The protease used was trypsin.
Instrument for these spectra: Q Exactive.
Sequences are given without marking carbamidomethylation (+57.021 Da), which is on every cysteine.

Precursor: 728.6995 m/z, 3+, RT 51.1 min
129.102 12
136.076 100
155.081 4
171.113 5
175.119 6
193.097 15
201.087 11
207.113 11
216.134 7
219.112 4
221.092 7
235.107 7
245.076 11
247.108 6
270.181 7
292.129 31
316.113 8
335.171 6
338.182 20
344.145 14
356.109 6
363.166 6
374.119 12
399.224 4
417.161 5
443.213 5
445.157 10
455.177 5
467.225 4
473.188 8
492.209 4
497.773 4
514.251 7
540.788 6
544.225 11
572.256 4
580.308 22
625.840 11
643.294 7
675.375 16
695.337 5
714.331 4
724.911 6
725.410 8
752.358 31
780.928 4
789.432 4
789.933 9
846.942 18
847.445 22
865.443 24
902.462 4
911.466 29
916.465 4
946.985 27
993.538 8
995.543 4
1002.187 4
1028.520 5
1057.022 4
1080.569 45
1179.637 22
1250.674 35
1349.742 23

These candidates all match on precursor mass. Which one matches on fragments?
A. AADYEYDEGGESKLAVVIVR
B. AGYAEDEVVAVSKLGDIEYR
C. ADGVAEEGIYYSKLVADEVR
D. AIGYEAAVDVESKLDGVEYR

Candidate B: AGYAEDEVVAVSKLGDIEYR. Matched b and y fragment ions: 2 for A, 25 for B, 3 for C and 4 for D.

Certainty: secure, 99%
What each peak is: 136.076 Y immonium, 171.113 internal-VA, 175.119 y1, 193.097 internal-GY-CO, 201.087 internal-AE, 207.113 internal-YA-CO, 216.134 internal-SK, 221.092 internal-GY, 235.107 internal-YA, 245.076 internal-ED, 270.181 internal-VVA, 292.129 b3, 316.113 internal-AED, 335.171 a4, 338.182 y2, 344.145 internal-DEV, 356.109 internal-EDE-H2O, 363.166 b4, 374.119 internal-EDE, 399.224 internal-EVVA, 443.213 internal-DEVV, 445.157 internal-AEDE, 467.225 y3, 473.188 internal-EDEV, 492.209 b5, 540.788 y9^2, 580.308 y4, 625.840 y11^2, 675.375 y12^2, 695.337 y5, 724.911 y13^2, 725.410 y13^2 M+1, 752.358 y6, 789.432 y14^2, 846.942 y15^2, 847.445 y15^2 M+1, 865.443 y7, 902.462 y16-H2O^2, 911.466 y16^2, 946.985 y17^2, 993.538 y8, 1028.520 y18^2, 1057.022 y19^2, 1080.569 y9, 1179.637 y10, 1250.674 y11, 1349.742 y12